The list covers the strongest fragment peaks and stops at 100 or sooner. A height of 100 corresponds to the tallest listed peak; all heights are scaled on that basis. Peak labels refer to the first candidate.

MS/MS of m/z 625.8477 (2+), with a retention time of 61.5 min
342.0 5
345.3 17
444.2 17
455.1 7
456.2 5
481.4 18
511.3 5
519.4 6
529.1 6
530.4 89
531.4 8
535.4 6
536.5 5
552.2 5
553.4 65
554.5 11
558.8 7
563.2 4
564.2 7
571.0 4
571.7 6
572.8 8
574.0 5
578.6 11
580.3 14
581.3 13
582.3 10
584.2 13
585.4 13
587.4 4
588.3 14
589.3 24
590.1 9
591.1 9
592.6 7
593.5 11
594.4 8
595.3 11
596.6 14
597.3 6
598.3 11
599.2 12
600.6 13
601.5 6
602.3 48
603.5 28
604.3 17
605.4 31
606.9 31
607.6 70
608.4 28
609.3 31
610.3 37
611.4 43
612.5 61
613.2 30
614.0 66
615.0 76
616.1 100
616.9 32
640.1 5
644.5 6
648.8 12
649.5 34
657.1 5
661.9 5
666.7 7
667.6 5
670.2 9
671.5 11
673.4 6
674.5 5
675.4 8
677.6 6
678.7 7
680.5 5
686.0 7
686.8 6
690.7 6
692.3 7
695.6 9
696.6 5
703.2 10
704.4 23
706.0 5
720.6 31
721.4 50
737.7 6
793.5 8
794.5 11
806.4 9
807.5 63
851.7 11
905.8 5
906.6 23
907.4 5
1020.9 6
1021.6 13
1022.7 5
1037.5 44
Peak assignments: {"b3": 345.3, "b4": 444.2, "b6": 602.3, "y6": 649.5, "y7": 720.6, "b8-H2O": 794.5, "y8": 807.5, "y9": 906.6, "y9 isotope": 907.4, "y10": 1037.5}
Best hit: NVMVSALPTNAK(+6.02) (0.99)
PTMs: a heavy SILAC label on K12
Formula: C47[13C]6H93N15O17S
Calculated mass: 1249.6796 Da
Mass error: +1.0 ppm
Explained intensity: 16%
Bonds covered: 5 of 11
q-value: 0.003
Source protein: Sulfite reductase [NADPH] subunit beta (MET5, P47169)
Organism: Saccharomyces cerevisiae

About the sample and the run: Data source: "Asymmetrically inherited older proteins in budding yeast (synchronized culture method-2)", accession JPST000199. The sample derives from Saccharomyces cerevisiae. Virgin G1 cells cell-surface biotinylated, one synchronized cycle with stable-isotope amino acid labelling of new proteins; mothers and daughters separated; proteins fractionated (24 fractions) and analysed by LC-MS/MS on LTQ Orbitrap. Sample details: run type: fraction series; material: mother cells; time: one synchronized cell cycle from virgin G1 cells; fraction: 20. The digest was prepared with trypsin. Spectra from LTQ Orbitrap. Fragments were measured at unit resolution, so match them within 0.5 m/z.